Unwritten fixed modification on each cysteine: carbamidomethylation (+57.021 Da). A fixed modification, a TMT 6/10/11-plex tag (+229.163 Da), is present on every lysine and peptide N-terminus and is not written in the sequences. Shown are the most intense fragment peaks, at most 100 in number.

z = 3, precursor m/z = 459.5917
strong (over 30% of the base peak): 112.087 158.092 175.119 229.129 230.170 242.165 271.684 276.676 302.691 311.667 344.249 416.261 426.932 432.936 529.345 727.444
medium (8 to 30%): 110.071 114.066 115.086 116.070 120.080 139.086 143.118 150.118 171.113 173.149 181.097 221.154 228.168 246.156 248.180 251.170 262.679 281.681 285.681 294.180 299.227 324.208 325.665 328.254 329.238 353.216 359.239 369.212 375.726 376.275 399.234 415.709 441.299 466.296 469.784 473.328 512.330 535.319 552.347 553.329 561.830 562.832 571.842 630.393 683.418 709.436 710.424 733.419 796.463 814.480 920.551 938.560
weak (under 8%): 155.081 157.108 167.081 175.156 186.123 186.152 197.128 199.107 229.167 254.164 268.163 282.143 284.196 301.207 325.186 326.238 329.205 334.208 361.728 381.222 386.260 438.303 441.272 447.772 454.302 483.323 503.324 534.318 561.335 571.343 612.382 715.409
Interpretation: PRS[Phospho]PTLGIAR
Posterior probability: 99%
Elemental formula: C54[13C]4H103N17[15N]O18P
Theoretical neutral mass: 1375.7540 Da
Matched intensity: 53%
Bonds covered: 8 of 9
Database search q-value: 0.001
From protein: Cell division cycle-associated protein 3 (CDCA3, Q99618)
Protein positions: 66-75
Organism: Homo sapiens
Observed mass: 1375.753 Da
Peptide ends: one end was not made by the enzyme
Order not shown by the fragments: P1-R2
Interpreted peaks: 112.087 is imm(R-NH3) | 143.118 is LG-CO internal | 157.108 is y1-H2O | 158.092 is y1-NH3 | 171.113 is LG internal | 175.119 is y1 | 181.097 is PT-H2O internal | 199.107 is PT internal | 229.129 is y2-NH3 | 230.170 is cleaved tag | 242.165 is b2++ | 246.156 is y2 | 276.676 is b3-H3PO4++ | 284.196 is LGI internal | 299.227 is a1 | 325.665 is b3++ | 359.239 is y3 | 369.212 is PTLG internal | 375.726 is b5-H3PO4++ | 399.234 is y4-NH3 | 415.709 is b5-H2O++ | 416.261 is y4 | 426.932 is prec-H3PO4+++ | 466.296 is b2-NH3 | 483.323 is b2 | 529.345 is y5 | 552.347 is b3-H3PO4 | 553.329 is PTLGIA internal | 612.382 is y6-H2O | 630.393 is y6 | 709.436 is y7-H2O | 710.424 is y7-NH3 | 727.444 is y7 | 796.463 is y8-H3PO4 | 920.551 is b7-H3PO4

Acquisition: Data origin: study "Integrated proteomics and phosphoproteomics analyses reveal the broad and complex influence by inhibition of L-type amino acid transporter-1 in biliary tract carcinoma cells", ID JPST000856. The sample was taken from Homo sapiens. Conditions of this sample: strain: HuCCT1; material: biliary tract cancer cells; extract: IMAC phosphopeptide enrichment. Proteolytic enzyme: trypsin. Spectrometer: Q Exactive.